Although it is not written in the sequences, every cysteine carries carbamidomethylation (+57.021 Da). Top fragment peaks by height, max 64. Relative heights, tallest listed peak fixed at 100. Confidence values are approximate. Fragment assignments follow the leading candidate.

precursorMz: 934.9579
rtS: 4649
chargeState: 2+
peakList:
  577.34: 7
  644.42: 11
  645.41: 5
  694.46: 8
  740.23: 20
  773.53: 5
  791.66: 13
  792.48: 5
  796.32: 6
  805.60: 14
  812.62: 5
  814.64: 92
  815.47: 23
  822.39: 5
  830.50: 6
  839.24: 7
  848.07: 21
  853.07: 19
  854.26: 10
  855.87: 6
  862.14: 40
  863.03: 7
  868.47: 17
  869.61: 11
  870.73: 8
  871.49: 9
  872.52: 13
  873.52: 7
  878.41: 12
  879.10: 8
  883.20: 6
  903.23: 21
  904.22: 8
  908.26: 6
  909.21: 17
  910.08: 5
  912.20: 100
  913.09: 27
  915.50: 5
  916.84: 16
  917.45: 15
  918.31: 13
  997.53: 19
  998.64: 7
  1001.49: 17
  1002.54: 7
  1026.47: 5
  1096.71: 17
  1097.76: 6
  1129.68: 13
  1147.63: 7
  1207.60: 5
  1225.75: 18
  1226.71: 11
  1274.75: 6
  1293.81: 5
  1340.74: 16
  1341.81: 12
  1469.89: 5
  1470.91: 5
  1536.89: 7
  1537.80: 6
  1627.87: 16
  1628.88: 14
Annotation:
m/z 577.34: y5
m/z 740.23: y6 +Y
m/z 868.47: y7 +K
m/z 997.53: y8 +E
m/z 1096.71: y9 +V
m/z 1225.75: y10 +E
m/z 1340.74: y11 +D
m/z 1469.89: y12 +E
m/z 1627.87: y14 +GT
m/z 814.64: y14++
m/z 878.41: y15++ +K
m/z 644.42: b6
m/z 773.53: b7 +E
m/z 872.52: b8 +V
m/z 1001.49: b9 +E
m/z 1129.68: b10 +K
m/z 1536.89: b13 +YS[Formyl]E
m/z 862.14: b15++ +SV
m/z 1207.60: y10-H2O
m/z 805.60: y14-H2O++
m/z 1274.75: b11-H2O
m/z 645.41: b6 M+1
m/z 869.61: y7 M+1
m/z 873.52: b8 M+1
m/z 998.64: y8 M+1
m/z 1002.54: b9 M+1
m/z 1097.76: y9 M+1
m/z 1226.71: y10 M+1
m/z 1341.81: y11 M+1
m/z 1470.91: y12 M+1
m/z 1537.80: b13 M+1
m/z 1628.88: y14 M+1
Peptide candidates:
  LKGTEDEVEKYS[Formyl]ESVK 60%
  LKGTEDEVEKYSES[Formyl]VK 30%
The peaks do not settle the modification site.
Protein match: Tropomyosin beta chain (TPM2, P07951); Protein's organism: Homo sapiens

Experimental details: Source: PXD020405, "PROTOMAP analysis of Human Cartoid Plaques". Material from Homo sapiens was analysed. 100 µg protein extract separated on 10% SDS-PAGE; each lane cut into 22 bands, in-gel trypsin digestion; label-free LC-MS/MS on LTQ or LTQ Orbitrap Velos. Experimental condition: material: carotid atherosclerotic plaque tissue; clinical group: carotid atherosclerosis; method: SDS-PAGE in-gel tryptic digest, label-free LC-MS/MS; fraction: gel band 14. The peptides result from digestion with trypsin. Fragmentation was done with CID. Fragments were measured at unit resolution, so match them within 0.5 m/z.